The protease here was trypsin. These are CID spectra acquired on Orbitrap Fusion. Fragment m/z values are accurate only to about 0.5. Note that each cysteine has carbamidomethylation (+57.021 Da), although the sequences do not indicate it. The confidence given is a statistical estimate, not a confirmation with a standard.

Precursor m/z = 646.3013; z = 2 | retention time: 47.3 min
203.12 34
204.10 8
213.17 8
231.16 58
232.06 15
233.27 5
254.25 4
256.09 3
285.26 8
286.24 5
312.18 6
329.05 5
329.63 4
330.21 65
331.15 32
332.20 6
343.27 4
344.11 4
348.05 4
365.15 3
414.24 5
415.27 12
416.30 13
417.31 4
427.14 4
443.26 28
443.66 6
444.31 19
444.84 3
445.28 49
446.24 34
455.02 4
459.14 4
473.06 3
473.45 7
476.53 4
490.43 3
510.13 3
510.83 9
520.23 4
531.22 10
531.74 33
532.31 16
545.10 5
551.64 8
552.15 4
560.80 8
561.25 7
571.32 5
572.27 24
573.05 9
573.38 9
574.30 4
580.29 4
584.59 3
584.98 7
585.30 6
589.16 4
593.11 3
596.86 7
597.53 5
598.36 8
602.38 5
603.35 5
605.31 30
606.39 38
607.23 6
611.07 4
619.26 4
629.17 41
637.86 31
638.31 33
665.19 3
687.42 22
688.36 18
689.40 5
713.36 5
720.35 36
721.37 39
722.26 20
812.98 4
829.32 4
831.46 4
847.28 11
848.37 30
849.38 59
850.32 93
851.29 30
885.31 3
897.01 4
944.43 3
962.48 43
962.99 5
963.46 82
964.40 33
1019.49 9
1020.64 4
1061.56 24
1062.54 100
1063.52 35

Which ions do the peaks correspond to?
mz,ion
445.28,y4
605.31,y5 +C
720.35,y6 +D
849.38,y7 +E
962.48,y8 +I
1061.56,y9 +V
531.74,y9 2+
231.16,b2 +MV
330.21,b3 +V
443.26,b4 +I
572.27,b5 +E
687.42,b6 +D
847.28,b7 +C
831.46,y7-H2O
416.30,y7-H2O 2+
213.17,b2-H2O
312.18,b3-H2O
829.32,b7-H2O
203.12,a2
415.27,a4

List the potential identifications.
MVVIEDCPNSK (prob. 0.99)

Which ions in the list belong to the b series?
b2, b3, b4, b5, b6 and b7.

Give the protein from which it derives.
T-complex protein 1 subunit epsilon (AB1Y20_000202, A0AB34K7T6), residues 365 to 375.

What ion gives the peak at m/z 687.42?
The peak at m/z 687.42 comes from b6, that is, the first 6 residues (MVVIED), charge 1+.

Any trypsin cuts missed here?
None were missed.